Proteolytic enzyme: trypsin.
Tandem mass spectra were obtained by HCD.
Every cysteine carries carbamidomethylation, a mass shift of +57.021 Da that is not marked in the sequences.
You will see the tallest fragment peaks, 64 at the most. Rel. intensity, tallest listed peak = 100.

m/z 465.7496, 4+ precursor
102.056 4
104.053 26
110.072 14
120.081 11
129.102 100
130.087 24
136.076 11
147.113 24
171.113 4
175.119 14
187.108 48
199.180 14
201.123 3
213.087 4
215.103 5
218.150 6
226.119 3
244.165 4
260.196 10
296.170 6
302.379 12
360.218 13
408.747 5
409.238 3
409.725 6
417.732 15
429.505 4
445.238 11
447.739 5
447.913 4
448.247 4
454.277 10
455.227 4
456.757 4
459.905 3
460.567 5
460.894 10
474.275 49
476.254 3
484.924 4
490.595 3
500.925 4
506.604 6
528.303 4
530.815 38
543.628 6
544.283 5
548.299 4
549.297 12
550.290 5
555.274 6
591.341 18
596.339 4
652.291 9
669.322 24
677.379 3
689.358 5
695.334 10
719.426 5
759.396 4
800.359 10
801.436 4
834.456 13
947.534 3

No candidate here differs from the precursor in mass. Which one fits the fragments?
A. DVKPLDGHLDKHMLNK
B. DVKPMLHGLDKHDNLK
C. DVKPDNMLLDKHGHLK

Selected: C, DVKPDNMLLDKHGHLK. A count of matched b and y ions gives 5 for A, 6 for B and 20 for C.

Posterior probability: 99%
Peak assignments:
ion	m/z
y1-H2O	129.102
y8²⁺	474.275
a2	187.108
y9²⁺	530.815
M immonium	104.053
y1-NH3	130.087
b6	669.322
y1	147.113
y5	591.341
y7²⁺	417.732
H immonium	110.072
y7	834.456
y6²⁺	360.218
y14³⁺	549.297
b12-NH3²⁺	695.334
y4	454.277
b7	800.359
y2	260.196
b6-NH3	652.291
y5²⁺	296.170
b5	555.274
y13³⁺	506.604
b2	215.103
y6	719.426
y13²⁺	759.396
PD internal	213.087
y10²⁺	596.339
KPDN internal	455.227
y8	947.534